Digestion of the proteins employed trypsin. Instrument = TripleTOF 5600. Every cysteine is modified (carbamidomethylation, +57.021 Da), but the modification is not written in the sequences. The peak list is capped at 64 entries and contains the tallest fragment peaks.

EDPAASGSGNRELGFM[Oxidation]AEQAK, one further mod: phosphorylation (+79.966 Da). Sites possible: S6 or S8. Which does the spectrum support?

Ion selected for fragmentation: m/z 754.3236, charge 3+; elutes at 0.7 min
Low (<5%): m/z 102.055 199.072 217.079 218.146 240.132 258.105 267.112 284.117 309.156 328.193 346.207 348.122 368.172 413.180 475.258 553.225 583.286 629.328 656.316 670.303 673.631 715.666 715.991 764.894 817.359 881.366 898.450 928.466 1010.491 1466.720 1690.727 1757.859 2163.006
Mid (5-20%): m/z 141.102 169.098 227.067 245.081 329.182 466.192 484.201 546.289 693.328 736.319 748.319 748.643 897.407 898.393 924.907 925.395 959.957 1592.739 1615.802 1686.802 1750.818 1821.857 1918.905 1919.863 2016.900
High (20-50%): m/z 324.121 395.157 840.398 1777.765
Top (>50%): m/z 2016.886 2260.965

The modified residue is S8: EDPAASGS[Phospho]GNRELGFM[Oxidation]AEQAK. Placement on S8 fits y14(2+) at 817.359 and y15 at 1690.727; placement on S6 does not.

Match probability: 95%
Assignments:
| m/z | ion |
|---|---|
| 2260.965 | parent |
| 2016.886 | y19 |
| 840.398 | y7 |
| 1777.765 | y16 |
| 395.157 | b4-H2O |
| 324.121 | b3-H2O |
| 1750.818 | y17-H3PO4 |
| 924.907 | y17(2+) |
| 1918.905 | y19-H3PO4 |
| 1821.857 | y18-H3PO4 |
| 1919.863 | y18 |
| 897.407 | y8 |
| 466.192 | b5-H2O |
| 748.319 | parent-H2O(3+) |
| 1592.739 | y15-H3PO4 |
| 227.067 | b2-H2O |
| 169.098 | int(PA) |
| 748.643 | parent-NH3(3+) |
| 245.081 | b2 |
| 959.957 | y19-H3PO4(2+) |
| 546.289 | y5 |
| 141.102 | int(PA-CO) |
| 484.201 | b5 |
| 693.328 | y6 |
| 329.182 | y3-NH3 |
| 1690.727 | y15 |
| 1466.720 | y13 |
| 475.258 | y4 |
| 217.079 | a2 |
| 218.146 | y2 |
| 346.207 | y3 |
| 553.225 | b6-H2O |
| 817.359 | y14(2+) |
| 1010.491 | y9 |
| 102.055 | a1 |
| 348.122 | int(M[Oxidation]AE) |
| 629.328 | y6-CH4SO |